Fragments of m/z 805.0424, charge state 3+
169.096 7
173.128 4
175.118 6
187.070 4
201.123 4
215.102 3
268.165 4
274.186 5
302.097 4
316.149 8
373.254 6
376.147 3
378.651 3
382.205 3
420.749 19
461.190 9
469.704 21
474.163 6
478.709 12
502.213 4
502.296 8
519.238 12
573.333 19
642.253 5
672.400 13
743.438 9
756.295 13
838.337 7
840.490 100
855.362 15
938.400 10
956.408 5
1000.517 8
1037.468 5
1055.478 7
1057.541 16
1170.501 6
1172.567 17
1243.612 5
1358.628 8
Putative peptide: C[+57.0215]PDTPANVTVDADGC[+57.0215]PAVAEVVR
ID confidence: 99%
PTMs: carbamidomethylation on C1 and carbamidomethylation on C15; Molecular formula: C99H161N29O37S2; Theoretical neutral mass: 2412.1050 Da; Mass error: +0.2 ppm; Share of listed intensity explained: 85%; Bonds covered: 18 of 22; Precursor neutral mass: 2412.105 Da; Order taken from the database: C1-T4, P5-A6
Matched peaks:
175.118 → y(1) +R
274.186 → y(2) +V
373.254 → y(3) +V
502.296 → y(4) +E
573.333 → y(5) +A
672.400 → y(6) +V
743.438 → y(7) +A
840.490 → y(8) +P
420.749 → y(8)++
1000.517 → y(9) +C[+57.0215]
1057.541 → y(10) +G
1172.567 → y(11) +D
1243.612 → y(12) +A
1358.628 → y(13) +D
474.163 → b(4)
642.253 → b(6) +PA
756.295 → b(7) +N
855.362 → b(8) +V
956.408 → b(9) +T
1055.478 → b(10) +V
1170.501 → b(11) +D
838.337 → b(8)-NH3
938.400 → b(9)-H2O
1037.468 → b(10)-H2O
169.096 → PA internal
173.128 → VT-CO internal
187.070 → DA internal
201.123 → VT internal
215.102 → VD internal
268.165 → PAV internal
302.097 → DAD internal
316.149 → TVD internal
382.205 → PANV internal

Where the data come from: Protease for the digest: trypsin. Which instrument and fragmentation? Orbitrap Fusion Lumos and HCD.